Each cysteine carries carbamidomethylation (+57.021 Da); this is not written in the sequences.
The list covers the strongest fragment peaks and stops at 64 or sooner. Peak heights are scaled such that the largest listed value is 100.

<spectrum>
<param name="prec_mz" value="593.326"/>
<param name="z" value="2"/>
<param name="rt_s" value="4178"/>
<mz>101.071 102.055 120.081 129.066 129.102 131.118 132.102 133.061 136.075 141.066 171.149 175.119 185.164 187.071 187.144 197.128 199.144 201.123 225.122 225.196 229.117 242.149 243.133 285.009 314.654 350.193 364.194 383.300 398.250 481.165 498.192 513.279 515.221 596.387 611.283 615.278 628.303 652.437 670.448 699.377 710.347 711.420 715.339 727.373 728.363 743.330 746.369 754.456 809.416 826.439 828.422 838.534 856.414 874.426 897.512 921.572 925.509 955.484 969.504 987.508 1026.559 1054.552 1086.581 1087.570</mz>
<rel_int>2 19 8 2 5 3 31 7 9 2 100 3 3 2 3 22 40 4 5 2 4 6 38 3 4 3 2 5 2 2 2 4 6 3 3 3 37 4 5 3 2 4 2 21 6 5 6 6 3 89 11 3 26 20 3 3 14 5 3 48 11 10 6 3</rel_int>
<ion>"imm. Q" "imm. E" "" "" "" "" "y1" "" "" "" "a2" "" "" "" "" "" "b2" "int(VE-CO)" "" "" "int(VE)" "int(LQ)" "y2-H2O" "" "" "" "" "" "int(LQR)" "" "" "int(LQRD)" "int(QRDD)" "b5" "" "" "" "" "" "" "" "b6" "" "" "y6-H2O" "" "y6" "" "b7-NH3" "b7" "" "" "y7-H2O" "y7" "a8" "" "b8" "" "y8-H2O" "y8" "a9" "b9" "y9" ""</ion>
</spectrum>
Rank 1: VVLQRDDVEL (0.99)
Mods: none; Chemical formula: C51H88N14O18; Monoisotopic mass: 1184.6401 Da; Peptide ends: one end was not made by the enzyme; Order not fixed by the main ion series: none

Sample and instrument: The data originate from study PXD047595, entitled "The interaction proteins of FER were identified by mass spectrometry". The sample under study is from Arabidopsis thaliana. Sample conditions: genotype: FER-GFP transgenic; treatment: FER-GFP pull-down. The protease used was trypsin. MS/MS on Q Exactive Plus, fragmentation by HCD.